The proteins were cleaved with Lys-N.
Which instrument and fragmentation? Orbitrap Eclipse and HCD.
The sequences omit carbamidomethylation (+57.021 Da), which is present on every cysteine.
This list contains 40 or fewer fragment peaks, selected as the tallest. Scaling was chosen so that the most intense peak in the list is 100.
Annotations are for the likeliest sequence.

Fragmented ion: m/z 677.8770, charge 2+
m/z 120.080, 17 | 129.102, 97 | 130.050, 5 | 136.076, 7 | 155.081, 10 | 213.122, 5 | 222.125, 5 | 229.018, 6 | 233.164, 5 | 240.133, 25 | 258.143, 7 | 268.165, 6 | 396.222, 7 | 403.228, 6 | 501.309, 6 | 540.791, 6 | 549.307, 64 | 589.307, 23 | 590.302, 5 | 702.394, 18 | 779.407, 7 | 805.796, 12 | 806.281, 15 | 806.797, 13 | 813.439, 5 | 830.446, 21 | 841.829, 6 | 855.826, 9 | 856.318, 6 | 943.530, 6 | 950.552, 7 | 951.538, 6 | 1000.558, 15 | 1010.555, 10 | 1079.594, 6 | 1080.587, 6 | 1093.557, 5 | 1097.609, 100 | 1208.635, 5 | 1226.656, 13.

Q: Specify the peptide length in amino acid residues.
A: 11 residues long.

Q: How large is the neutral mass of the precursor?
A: The value is 1353.739 Da, the product of (m/z − 1.00728) and 2.

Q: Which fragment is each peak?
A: 403.228: y3 | 589.307: y4 | 702.394: y5 | 830.446: y6 | 943.530: y7 | 1000.558: y8 | 1097.609: y9 | 549.307: y9 2+ | 1226.656: y10 | 258.143: b2 | 130.050: y1-H2O | 813.439: y6-NH3 | 1079.594: y9-H2O | 1080.587: y9-NH3 | 540.791: y9-NH3 2+ | 1208.635: y10-H2O | 240.133: b2-H2O | 155.081: int PG | 268.165: int PGL | 396.222: int PGLQ

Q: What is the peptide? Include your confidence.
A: KEPGLQIWRVE - high, 99%

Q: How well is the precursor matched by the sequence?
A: Theory gives m/z 677.8775; the error is then -0.8 ppm.

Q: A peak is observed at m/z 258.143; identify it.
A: That peak, m/z 258.143, is b2: the first 2 residues (KE), charge 1+.